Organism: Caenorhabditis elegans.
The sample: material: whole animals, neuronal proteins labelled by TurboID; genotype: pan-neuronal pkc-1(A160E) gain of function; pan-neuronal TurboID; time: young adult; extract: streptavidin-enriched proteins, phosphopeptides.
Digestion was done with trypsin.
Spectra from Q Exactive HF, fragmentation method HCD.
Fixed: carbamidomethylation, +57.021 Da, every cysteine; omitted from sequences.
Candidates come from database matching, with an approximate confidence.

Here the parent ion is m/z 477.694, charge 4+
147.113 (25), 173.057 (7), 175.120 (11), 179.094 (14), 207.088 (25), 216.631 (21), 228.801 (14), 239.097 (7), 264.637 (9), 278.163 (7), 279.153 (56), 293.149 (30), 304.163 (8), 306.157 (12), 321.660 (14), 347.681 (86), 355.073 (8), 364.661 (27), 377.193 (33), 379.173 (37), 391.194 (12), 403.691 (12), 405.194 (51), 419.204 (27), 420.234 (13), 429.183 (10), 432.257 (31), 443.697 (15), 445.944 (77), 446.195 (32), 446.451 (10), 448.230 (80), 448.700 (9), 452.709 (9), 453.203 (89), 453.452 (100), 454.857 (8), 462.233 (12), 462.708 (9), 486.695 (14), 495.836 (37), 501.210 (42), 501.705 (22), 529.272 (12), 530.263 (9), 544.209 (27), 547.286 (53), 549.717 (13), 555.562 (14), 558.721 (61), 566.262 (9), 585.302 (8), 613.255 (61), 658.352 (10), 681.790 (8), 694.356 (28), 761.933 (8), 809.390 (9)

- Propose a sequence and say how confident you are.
  1. S[Phospho]HVAAHGDEDDFDREK (99%)

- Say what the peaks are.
  147.113: y1
432.257: y3
216.631: y3++
547.286: y4
694.356: y5
347.681: y5++
405.194: y6++
462.708: y7++
613.255: y10++
681.790: y11++
454.857: y11+++
529.272: y4-H2O
530.263: y4-NH3
207.088: b2-H3PO4
306.157: b3-H3PO4
377.193: b4-H3PO4
448.230: b5-H3PO4
293.149: b6-H3PO4++
321.660: b7-H3PO4++
379.173: b8-H3PO4++
443.697: b9-H3PO4++
501.210: b10-H3PO4++
558.721: b11-H3PO4++
453.203: parent-H3PO4++++
173.057: internal GD
419.204: internal FDR
453.452: parent-H3PO4++++ M+1

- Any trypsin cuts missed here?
  Cleavage did not occur after R14; the total is 1.

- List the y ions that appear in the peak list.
  y1, y3, y4, y5, y6, y7, y10 and y11.

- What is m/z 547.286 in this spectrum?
  m/z 547.286 is y4: the last 4 residues (DREK), charge 1+.